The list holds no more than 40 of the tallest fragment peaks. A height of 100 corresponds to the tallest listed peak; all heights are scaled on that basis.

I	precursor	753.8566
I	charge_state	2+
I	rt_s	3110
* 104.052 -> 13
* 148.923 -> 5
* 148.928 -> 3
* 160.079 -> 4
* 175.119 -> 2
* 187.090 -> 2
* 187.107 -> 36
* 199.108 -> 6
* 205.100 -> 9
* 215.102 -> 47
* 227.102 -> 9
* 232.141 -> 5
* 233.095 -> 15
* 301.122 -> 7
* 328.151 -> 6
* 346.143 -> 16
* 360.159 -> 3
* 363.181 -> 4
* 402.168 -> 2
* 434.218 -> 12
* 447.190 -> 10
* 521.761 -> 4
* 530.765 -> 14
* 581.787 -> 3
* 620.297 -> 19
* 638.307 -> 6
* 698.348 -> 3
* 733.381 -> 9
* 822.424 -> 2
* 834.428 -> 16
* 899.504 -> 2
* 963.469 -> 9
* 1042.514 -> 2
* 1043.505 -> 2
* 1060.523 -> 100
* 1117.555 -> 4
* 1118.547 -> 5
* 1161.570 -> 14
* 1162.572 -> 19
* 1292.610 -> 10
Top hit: DVMTPETLWAMGR
Confidence in the match: 99%
Runners-up: none
Elemental formula: C65H103N17O20S2
Mass error: -1.3 ppm
Intensity explained: 89%
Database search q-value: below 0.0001
Peak identities:
175.119,y(1) +R
232.141,y(2) +G
363.181,y(3) +M
434.218,y(4) +A
620.297,y(5) +W
733.381,y(6) +L
834.428,y(7) +T
963.469,y(8) +E
1060.523,y(9) +P
530.765,y(9) 2+
1161.570,y(10) +T
1292.610,y(11) +M
215.102,b(2) +DV
346.143,b(3) +M
447.190,b(4) +T
1042.514,y(9)-H2O
1043.505,y(9)-NH3
521.761,y(9)-H2O 2+
187.107,a(2)
199.108,TP internal
205.100,MT-CO internal
227.102,PE internal
233.095,MT internal
328.151,TPE internal
698.348,PETLWA internal
104.052,imm. M
1162.572,y(10) iso1

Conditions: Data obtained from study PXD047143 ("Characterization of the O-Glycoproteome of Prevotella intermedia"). The biological source of the sample is Prevotella intermedia ATCC 25611 = DSM 20706. Sample conditions: strain: ATCC 25611. The digesting enzyme was trypsin. Data acquired on Orbitrap Fusion Lumos.